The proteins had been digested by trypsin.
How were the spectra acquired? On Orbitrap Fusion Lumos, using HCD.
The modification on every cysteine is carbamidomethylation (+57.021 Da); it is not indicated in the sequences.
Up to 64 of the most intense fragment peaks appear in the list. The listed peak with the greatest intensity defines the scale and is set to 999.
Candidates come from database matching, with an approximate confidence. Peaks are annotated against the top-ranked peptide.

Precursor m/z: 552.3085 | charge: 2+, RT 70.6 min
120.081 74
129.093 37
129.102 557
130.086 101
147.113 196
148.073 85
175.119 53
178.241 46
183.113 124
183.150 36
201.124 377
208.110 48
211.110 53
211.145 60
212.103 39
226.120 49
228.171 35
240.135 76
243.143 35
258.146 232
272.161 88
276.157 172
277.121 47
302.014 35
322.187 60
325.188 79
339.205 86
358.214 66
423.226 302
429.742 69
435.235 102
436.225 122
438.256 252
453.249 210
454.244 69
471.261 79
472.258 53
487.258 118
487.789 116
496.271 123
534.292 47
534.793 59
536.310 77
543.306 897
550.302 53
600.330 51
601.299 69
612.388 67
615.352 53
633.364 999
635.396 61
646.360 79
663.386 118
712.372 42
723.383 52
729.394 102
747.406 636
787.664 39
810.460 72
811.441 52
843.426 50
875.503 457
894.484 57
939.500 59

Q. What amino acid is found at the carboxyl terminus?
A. K, lysine.

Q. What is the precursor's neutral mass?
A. 1102.602 Da, i.e. (m/z − 1.00728) × 2.

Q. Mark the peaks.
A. [(147.113, "y1+ +K"), (276.157, "y2+ +E"), (423.226, "y3+ +F"), (536.310, "y4+ +L"), (633.364, "y5+ +P"), (747.406, "y6+ +N"), (875.503, "y7+ +K"), (438.256, "y7++"), (487.789, "y8++ +V"), (471.261, "b4+"), (129.102, "y1-H2O+"), (130.086, "y1-NH3+"), (258.146, "y2-H2O+"), (615.352, "y5-H2O+"), (729.394, "y6-H2O+"), (429.742, "y7-NH3++"), (211.110, "b2-H2O+"), (339.205, "b3-H2O+"), (453.249, "b4-H2O+"), (550.302, "b5-H2O+"), (663.386, "b6-H2O+"), (810.460, "b7-H2O+"), (811.441, "b7-NH3+"), (939.500, "b8-H2O+"), (201.124, "a2+"), (543.306, "parent-H2O++"), (183.150, "internal PL-CO"), (211.145, "internal PL"), (212.103, "internal NP"), (228.171, "internal VK"), (277.121, "internal FE"), (325.188, "internal NPL"), (358.214, "internal PLF"), (472.258, "internal NPLF"), (487.258, "internal PLFE"), (120.081, "F immonium")]

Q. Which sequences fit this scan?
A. EVKNPLFEK
Confidence in the match: 0.99
Could also be: none in contention

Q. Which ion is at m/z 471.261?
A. mz=471.261; ion=b4+; description=the first 4 residues (EVKN), charge 1+

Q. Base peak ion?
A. At m/z 633.364: y5+, corresponding to the last 5 residues (PLFEK), charge 1+.

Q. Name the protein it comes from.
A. Large ribosomal subunit protein eL8 (rpl-7A, Q966C6), residues 27 to 35.

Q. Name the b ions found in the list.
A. b4.